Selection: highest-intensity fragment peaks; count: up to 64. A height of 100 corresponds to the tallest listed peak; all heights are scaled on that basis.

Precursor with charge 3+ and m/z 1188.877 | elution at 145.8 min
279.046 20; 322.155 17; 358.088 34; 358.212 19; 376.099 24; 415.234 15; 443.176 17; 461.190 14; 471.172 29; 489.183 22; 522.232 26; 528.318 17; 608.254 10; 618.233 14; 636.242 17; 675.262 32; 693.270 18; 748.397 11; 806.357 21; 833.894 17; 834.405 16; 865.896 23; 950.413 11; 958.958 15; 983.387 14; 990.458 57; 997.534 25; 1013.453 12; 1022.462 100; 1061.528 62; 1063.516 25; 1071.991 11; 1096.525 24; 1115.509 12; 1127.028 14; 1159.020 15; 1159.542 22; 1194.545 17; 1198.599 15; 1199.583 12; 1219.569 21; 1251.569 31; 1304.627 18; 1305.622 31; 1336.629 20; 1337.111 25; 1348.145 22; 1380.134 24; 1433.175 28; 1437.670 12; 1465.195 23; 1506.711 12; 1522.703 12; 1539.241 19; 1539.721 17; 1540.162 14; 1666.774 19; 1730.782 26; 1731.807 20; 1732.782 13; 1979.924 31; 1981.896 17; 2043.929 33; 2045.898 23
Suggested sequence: EC(+45.99)PLFGLSGINASSVPTDGSGPSM(+15.99)HPSELIAEM(+15.99)R 99%
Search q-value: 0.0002
Protein: Corepressor interacting with RBPJ 1 (CIR1, Q86X95)
Organism: Homo sapiens
Neutral mass: 3563.609 Da
Marked peaks: 279.046 -> b2, 322.155 -> y2, 358.088 -> b3-H2O, 358.212 -> int. PLF, 376.099 -> b3, 415.234 -> int. PLFG, 461.190 -> a4, 471.172 -> b4-H2O, 489.183 -> b4, 522.232 -> y4, 528.318 -> int. PLFGL, 608.254 -> a5, 618.233 -> b5-H2O, 636.242 -> b5, 675.262 -> b6-H2O, 693.270 -> b6, 748.397 -> y6, 806.357 -> b7, 833.894 -> y16-CH4SO^2, 865.896 -> y16^2, 950.413 -> b9, 990.458 -> y19-CH4SO^2, 997.534 -> y9-CH4SO, 1013.453 -> y19-H2O^2, 1022.462 -> y19^2, 1061.528 -> y9, 1071.991 -> y20^2, 1115.509 -> y21^2, 1127.028 -> y22-CH4SO^2, 1159.020 -> y22^2, 1159.542 -> b11-H2O, 1194.545 -> y23^2, 1198.599 -> y10, 1219.569 -> y24-CH4SO^2, 1251.569 -> y24^2, 1304.627 -> y26-CH4SO^2, 1336.629 -> y26^2, 1380.134 -> y27^2, 1465.195 -> y29^2, 1730.782 -> y16, 1979.924 -> y19-CH4SO, 2043.929 -> y19

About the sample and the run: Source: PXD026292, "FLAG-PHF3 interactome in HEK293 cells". Material from Homo sapiens was analysed. The sample: strain: HEK293T; material: cells (anti-FLAG immunoprecipitate); time: 48 h after transfection; extract: glycine eluate, trypsin digest. Cleaved with trypsin. How were the spectra acquired? On Q Exactive, using HCD.